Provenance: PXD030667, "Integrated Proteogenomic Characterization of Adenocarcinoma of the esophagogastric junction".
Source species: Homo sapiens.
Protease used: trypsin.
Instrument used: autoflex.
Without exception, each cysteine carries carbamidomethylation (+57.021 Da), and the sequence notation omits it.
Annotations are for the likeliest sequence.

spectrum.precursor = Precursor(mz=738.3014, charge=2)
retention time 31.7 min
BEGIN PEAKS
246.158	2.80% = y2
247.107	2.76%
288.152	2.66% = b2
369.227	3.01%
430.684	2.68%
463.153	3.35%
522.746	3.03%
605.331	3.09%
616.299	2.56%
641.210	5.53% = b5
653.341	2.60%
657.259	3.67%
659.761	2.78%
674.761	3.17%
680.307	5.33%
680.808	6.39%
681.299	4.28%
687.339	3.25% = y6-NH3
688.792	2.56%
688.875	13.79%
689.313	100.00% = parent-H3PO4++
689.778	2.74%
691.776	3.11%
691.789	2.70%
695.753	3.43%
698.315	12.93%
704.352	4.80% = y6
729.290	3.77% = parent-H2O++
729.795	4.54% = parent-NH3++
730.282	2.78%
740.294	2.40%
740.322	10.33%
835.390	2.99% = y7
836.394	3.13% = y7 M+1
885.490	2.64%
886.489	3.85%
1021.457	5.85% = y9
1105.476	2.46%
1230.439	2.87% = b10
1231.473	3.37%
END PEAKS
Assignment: RMS(+79.97)ADMSEIEAR
Estimated probability: 90%
Mods: phosphorylation on S3 | Chemical formula: C54H95N18O24PS2 | Error: -4.3 ppm | Explained intensity: 55% | Taxon: Homo sapiens | Neutral mass: 1474.588 Da | Residues the ladder does not order: R1-M2, A4-D5, S7-E10, A11-R12